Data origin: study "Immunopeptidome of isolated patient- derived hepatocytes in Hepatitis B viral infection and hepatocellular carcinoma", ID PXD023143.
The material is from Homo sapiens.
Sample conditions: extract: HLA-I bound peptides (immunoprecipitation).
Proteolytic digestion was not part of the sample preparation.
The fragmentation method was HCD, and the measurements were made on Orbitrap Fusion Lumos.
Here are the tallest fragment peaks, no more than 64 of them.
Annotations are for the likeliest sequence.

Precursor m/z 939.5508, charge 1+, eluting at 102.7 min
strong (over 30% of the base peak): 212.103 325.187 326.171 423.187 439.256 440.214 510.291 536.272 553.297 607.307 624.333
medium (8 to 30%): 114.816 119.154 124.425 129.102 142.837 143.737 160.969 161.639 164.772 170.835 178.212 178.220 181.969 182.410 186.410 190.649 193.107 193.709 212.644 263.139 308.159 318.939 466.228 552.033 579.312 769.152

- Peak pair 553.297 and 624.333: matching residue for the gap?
  The difference is 71.036, which corresponds to alanine (A), residue mass 71.037.

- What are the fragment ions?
  212.103 -> b2 | 325.187 -> b3 | 326.171 -> int(PLD) | 423.187 -> b4-NH3 | 439.256 -> int(PLDL) | 440.214 -> b4 | 510.291 -> int(PLDLA) | 536.272 -> b5-NH3 | 553.297 -> b5 | 607.307 -> b6-NH3 | 624.333 -> b6

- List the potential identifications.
  NPLDLALAL
Posterior probability: 99%

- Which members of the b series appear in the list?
  b2, b3, b4, b5 and b6.

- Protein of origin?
  SURP and G-patch domain-containing protein 2 (SUGP2, Q8IX01), residues 461 to 469.

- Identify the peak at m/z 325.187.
  The m/z 325.187 peak is b3, meaning the first 3 residues (NPL), charge 1+.

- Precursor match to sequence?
  Compared with the calculated m/z (939.5510), the error amounts to -0.2 ppm.